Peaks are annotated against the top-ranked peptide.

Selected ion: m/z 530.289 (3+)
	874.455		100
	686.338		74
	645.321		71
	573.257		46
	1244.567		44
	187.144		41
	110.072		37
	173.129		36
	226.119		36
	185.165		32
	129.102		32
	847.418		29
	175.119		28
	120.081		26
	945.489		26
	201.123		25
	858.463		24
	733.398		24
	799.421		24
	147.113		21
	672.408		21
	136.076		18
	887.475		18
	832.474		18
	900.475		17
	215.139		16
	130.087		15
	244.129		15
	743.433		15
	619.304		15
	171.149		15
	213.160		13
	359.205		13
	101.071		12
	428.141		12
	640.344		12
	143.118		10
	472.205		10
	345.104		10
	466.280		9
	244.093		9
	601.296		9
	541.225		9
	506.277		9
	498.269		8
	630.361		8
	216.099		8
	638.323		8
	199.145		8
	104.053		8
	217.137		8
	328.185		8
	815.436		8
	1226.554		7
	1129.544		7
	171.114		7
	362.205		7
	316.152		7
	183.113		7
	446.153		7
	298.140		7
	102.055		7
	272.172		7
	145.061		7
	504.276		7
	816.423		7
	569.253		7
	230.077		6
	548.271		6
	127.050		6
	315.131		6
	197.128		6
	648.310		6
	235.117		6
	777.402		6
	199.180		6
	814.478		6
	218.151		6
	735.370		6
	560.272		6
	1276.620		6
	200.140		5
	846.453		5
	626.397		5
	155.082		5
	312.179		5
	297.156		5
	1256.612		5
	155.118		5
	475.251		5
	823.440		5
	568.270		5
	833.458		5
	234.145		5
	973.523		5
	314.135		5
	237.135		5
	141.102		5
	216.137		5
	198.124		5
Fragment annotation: {"175.119": "y1", "272.172": "y2", "466.280": "y4", "640.344": "y6", "777.402": "y7", "874.455": "y8", "973.523": "y9", "638.323": "y13++", "201.123": "b2", "601.296": "y12-NH3++", "183.113": "b2-H2O", "173.129": "a2", "216.099": "int GSA", "110.072": "imm(H)"}
Rank 1: LSLGSASVPHSSPPPR, probability 90%
Modifications: none | Calculated monoisotopic mass: 1587.8369 Da | Bond coverage: 9 of 15 | Measured neutral mass: 1587.845 Da

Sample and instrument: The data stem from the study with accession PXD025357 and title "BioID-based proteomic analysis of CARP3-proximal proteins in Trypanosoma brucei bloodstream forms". The specimen is from Trypanosoma brucei. Conditions of this sample: material: cells; time: bloodstream form. The protein sample was treated with trypsin for digestion. Mass spectrometer: Q Exactive. Fragment m/z values are singly charged equivalents where a charge could be assigned, and as recorded otherwise.